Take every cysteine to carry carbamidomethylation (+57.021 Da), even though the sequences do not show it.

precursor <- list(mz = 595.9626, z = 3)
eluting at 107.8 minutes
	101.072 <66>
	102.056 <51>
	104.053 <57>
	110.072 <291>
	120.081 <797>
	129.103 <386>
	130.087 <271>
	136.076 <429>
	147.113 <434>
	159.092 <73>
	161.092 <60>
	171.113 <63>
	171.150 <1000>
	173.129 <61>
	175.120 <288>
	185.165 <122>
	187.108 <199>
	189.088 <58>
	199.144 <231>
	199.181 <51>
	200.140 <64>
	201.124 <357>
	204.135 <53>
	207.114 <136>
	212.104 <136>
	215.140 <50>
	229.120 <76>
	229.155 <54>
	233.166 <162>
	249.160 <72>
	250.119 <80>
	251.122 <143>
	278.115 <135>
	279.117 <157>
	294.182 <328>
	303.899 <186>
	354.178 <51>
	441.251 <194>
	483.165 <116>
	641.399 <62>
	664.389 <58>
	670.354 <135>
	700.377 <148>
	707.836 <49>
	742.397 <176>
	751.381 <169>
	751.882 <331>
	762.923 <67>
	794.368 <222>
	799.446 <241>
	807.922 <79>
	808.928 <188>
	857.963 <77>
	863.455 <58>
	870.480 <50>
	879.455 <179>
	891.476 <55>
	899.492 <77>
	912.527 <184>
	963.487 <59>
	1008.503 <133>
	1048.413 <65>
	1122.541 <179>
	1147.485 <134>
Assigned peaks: 104.053 -> imm M, 110.072 -> imm H, 120.081 -> imm F, 129.103 -> y1-H2O, 130.087 -> y1-NH3, 136.076 -> imm Y, 147.113 -> y1, 161.092 -> internal ST-CO, 171.150 -> a2, 187.108 -> internal VS, 189.088 -> internal ST, 199.144 -> b2, 250.119 -> internal NY-CO, 278.115 -> internal NY, 294.182 -> y2, 441.251 -> y3, 742.397 -> y6, 794.368 -> y13++, 879.455 -> y7, 1008.503 -> y8, 1122.541 -> y9
Possible peptides:
#1 VVSTNYNQ[Deamidated]HAMVFFK (confidence 85%)
#2 VVSTNYN[Deamidated]QHAMVFFK (confidence 10%)
Modifications: deamidation on Q8
Monoisotopic mass: 1784.8556 Da
Precursor error: +5.8 ppm
Matched intensity: 55%
Measured neutral mass: 1784.866 Da

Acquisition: The sample was prepared from Homo sapiens. The sample: material: stimulated saliva; extract: LysC and trypsin digest; method: nano-LC C18 reversed phase, Q Exactive HF, top12 DDA HCD. The protein sample was treated with trypsin for digestion. Dissociation method: HCD.